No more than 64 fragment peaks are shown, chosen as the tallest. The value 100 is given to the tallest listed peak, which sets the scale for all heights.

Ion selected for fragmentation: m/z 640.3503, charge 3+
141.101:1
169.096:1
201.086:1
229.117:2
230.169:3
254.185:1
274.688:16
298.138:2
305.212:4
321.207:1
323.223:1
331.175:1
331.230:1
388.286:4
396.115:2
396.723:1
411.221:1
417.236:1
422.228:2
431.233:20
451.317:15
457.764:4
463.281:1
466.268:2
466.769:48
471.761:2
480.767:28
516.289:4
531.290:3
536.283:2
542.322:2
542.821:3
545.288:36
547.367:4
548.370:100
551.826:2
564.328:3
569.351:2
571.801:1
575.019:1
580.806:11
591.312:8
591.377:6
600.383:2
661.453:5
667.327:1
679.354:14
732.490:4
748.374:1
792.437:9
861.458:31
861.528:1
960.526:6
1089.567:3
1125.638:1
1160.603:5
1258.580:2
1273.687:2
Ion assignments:
- y1, 451.32
- y2, 548.37
- y2++, 274.69
- y3, 661.45
- y3++, 331.23
- y4, 732.49
- y5, 861.53
- b2, 463.28
- b3, 564.33
- b4, 679.35
- b5, 792.44
- b9, 1258.58
- b6-H3PO4, 861.46
- b7-H3PO4, 960.53
- b8-H3PO4, 1089.57
- b9-H3PO4, 1160.60
- b10-H3PO4, 1273.69
- internal EA, 201.09
- internal DL, 229.12
- internal DLS(ph), 396.12
- internal EALP, 411.22
- whole tag, 305.21
Proposed peptide: (tmtpro)-GTTDLS(ph)VEALPK(tmtpro)
P(correct): 99%
Modifications: a TMTpro tag on the N-terminus, phosphorylation on S6 and a TMTpro tag on K12; Molecular formula: C69[13C]14H142N15[15N]4O29P; Calculated mass: 1918.0310 Da; Share of listed intensity explained: 52%; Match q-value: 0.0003; Measured neutral mass: 1918.029 Da

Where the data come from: Sample conditions: fraction: 6. Digest: trypsin. Fragmented using HCD.